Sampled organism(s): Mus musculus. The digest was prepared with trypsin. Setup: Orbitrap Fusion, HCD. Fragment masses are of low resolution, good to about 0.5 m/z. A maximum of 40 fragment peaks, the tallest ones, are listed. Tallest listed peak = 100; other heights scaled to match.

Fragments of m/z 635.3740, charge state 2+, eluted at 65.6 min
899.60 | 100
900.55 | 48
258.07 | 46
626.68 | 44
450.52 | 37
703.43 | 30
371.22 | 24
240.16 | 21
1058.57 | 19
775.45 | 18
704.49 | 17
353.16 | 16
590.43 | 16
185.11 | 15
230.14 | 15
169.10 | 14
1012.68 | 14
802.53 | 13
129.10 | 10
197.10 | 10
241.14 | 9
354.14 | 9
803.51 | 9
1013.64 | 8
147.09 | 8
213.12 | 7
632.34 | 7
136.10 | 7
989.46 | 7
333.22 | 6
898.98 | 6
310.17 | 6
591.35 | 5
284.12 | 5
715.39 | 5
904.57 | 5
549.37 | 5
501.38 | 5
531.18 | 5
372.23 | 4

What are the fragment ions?
147.09 y1+, 333.22 y3+, 590.43 y6+, 703.43 y7+, 802.53 y8+, 899.60 y9+, 450.52 y9++, 1012.68 y10+, 258.07 b2+, 371.22 b3+, 129.10 y1-H2O+, 240.16 b2-H2O+, 353.16 b3-H2O+, 549.37 b5-H2O+, 230.14 a2+, 626.68 prec-H2O++, 372.23 b3+ isotope, 591.35 y6+ isotope, 704.49 y7+ isotope, 803.51 y8+ isotope, 900.55 y9+ isotope, 1013.64 y10+ isotope

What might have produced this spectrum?
QEIPVLGSISVK
Chance of being right: 99%

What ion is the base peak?
The annotation at m/z 899.60 is y9+, which stands for the last 9 residues (PVLGSISVK), charge 1+.

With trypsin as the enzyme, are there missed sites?
No, none.

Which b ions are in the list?
b2 and b3.